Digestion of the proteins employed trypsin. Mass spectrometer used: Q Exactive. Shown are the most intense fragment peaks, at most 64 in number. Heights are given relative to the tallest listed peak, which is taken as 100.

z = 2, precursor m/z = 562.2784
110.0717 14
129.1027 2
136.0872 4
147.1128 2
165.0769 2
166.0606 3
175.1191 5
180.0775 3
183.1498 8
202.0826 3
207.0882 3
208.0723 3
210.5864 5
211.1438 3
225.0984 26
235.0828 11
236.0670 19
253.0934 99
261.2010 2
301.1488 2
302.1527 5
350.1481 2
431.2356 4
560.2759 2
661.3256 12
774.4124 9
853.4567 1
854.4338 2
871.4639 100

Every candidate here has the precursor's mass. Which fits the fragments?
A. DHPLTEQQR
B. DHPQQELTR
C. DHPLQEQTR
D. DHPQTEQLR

Best fit: A

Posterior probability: 0.99
Fragment assignments:
871.4639	y7
253.0934	b2
225.0984	a2
110.0717	immonium H
661.3256	y5
235.0828	b2-18
774.4124	y6
183.1498	PL-28 internal
175.1191	y1
431.2356	y3
211.1438	PL internal
854.4338	y7-17
350.1481	b3
560.2759	y4
853.4567	y7-18